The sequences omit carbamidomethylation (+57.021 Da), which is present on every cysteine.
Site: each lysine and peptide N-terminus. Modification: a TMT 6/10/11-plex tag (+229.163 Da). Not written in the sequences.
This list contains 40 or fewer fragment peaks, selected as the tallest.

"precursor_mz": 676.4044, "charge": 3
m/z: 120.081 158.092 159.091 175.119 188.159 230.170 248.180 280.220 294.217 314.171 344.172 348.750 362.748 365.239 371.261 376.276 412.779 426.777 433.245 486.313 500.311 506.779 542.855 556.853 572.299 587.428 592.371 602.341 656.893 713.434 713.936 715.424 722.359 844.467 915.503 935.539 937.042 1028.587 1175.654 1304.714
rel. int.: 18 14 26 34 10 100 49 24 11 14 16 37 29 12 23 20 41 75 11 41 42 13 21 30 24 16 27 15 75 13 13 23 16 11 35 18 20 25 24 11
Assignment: KHQFLAEILQWR [confident]
PTMs: only the fixed ones | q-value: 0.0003 | From protein: Disco-interacting protein 2 homolog B (Dip2b, A0ABK0M0J6) | Taxon: Rattus norvegicus | Precursor neutral mass: 2026.191 Da | Order taken from the database: L9-W11
Fragment assignments:
| m/z | ion |
|---|---|
| 120.081 | F immonium |
| 158.092 | y1-NH3 |
| 159.091 | W immonium |
| 175.119 | y1 |
| 230.170 | intact tag |
| 294.217 | b1^2+ |
| 314.171 | internal-LAE |
| 344.172 | y2-NH3 |
| 362.748 | b2^2+ |
| 426.777 | b3^2+ |
| 500.311 | b4^2+ |
| 556.853 | b5^2+ |
| 587.428 | b1 |
| 592.371 | b6^2+ |
| 602.341 | y4 |
| 656.893 | b7^2+ |
| 713.434 | b8^2+ |
| 713.936 | b8^2+ iso1 |
| 715.424 | y5 |
| 844.467 | y6 |
| 915.503 | y7 |
| 1028.587 | y8 |
| 1175.654 | y9 |

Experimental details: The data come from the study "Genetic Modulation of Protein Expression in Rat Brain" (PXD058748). The specimen is from Rattus norvegicus. Recorded for this sample: material: whole brain. The sample was digested using trypsin. The instrument in this experiment was Orbitrap Fusion; ions were fragmented by HCD.